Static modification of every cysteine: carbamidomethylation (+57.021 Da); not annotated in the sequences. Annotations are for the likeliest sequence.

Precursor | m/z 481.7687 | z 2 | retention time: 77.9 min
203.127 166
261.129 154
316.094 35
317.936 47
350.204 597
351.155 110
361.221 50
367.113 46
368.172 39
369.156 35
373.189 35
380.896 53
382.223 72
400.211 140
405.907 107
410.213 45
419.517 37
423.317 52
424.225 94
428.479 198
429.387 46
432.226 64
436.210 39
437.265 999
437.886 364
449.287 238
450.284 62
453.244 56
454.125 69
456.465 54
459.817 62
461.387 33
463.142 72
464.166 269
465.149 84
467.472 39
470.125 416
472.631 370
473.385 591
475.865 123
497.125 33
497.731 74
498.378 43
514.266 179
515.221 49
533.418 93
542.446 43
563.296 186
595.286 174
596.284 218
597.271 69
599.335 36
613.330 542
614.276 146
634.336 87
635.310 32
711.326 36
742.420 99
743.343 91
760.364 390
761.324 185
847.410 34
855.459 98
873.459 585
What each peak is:
350.204: y3
382.223: b5-H2O
400.211: b5
432.226: int(ANVF)
449.287: y4
450.284: y4 isotope
514.266: b6
563.296: y5
596.284: b7-NH3
613.330: b7
634.336: y6
743.343: b8-NH3
760.364: b8
855.459: b9-H2O
873.459: b9
Candidate: LGTGANVFLA [almost certain, 99%]
Modified residues: none
Molecular formula: C44H71N11O13
Monoisotopic mass: 961.5233 Da
Share of listed intensity explained: 37%
Bonds covered: 6 of 9
From protein: Aconitate hydratase B (acnB, P36683)
Position in protein: 797-806
Organism: Escherichia coli
Measured neutral mass: 961.523 Da
Peptide ends: one end was not made by the enzyme
Stretches of unproven order: L1-G4

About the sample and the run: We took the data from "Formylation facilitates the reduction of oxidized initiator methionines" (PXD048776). Sample source (organism): Escherichia coli. Experimental condition: method: C18 nanoLC, Orbitrap Fusion Lumos, positive mode, DDA CID. Proteins were cut into peptides with trypsin. Fragmentation technique: CID.